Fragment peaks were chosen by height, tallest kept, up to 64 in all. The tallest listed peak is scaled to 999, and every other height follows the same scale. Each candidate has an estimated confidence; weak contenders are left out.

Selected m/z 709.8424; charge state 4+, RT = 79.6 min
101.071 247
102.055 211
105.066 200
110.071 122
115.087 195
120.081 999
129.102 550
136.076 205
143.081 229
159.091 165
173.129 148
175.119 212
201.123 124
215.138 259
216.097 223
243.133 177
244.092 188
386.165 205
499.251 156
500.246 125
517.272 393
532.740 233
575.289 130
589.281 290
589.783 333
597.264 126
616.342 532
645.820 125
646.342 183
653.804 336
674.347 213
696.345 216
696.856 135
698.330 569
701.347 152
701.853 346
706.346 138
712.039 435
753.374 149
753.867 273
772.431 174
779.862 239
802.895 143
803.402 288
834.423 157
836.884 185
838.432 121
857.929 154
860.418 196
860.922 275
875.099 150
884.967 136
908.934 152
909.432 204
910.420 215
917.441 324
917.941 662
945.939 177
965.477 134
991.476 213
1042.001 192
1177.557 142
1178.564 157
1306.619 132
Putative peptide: AADQIAGQTFNDVGRFDEEGVVNVER
Estimated probability: 0.90
Molecular formula: C120H186N36O44
Monoisotopic mass: 2835.3424 Da
Share of listed intensity explained: 37%
Precursor neutral mass: 2835.340 Da
Stretches of unproven order: D3-Q4, A6-F10, D12-V13, G14-E19, G20-V21, N23-E25
Peak labels:
mz,ion
101.071,immonium Q
102.055,immonium E
115.087,a_2+
120.081,immonium F
143.081,b_2+
175.119,y_1+
386.165,b_4+
499.251,b_5+
500.246,y_4-NH3+
517.272,y_4+
616.342,y_5+
753.374,y_13++
772.431,y_7+
860.418,y_15++
860.922,y_15++ iso1
908.934,y_16-NH3++
909.432,y_16-NH3++ iso1
917.441,y_16++
917.941,y_16++ iso1

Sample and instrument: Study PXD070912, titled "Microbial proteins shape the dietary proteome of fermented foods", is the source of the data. Metaproteomic survey of 17 fermented foods, each analysed in triplicate, to measure how much microbial protein contributes to the food proteome. This subset holds three tempeh runs. Protease used: trypsin. MS/MS on Orbitrap Exploris 480, fragmentation by HCD.